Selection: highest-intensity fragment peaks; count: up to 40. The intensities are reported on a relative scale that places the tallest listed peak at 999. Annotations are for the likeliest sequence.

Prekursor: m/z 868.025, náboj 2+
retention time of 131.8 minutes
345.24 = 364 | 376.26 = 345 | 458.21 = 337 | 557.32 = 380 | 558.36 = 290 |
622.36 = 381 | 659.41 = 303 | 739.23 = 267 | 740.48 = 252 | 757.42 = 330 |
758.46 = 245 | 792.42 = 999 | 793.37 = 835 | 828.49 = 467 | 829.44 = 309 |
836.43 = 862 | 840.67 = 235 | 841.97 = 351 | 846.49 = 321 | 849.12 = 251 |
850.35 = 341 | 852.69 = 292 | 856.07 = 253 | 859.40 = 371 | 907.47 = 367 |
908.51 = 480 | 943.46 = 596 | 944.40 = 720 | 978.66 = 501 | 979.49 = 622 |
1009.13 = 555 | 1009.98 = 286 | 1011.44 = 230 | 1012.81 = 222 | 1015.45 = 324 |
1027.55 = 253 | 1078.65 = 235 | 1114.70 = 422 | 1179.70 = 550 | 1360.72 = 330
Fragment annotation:
mz,ion
376.26,y1
622.36,y3
792.42,y5
907.47,y6
978.66,y7
345.24,b1
458.21,b2
557.32,b3
757.42,b5
828.49,b6
943.46,b7
829.44,b6 M+1
Best match: [TMT6plex]-DIVTVAN[Deamidated]AVFVK[TMT6plex] 99%
Modifications: a TMT 6/10/11-plex tag on the N-terminus, deamidation on N7 and a TMT 6/10/11-plex tag on K12
Elemental formula: C75[13C]8H137N15[15N]2O22
Calculated monoisotopic mass: 1734.0333 Da
Bond coverage: 8 of 11
Residues the ladder does not order: T4-V5, A8-V9, F10-V11

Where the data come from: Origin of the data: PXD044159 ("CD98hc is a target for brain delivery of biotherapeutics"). organism=Homo sapiens. Protein cleavage by trypsin. The instrument was Orbitrap Fusion, and the fragmentation method was CID. The fragment scans are low resolution (about ±0.5 m/z).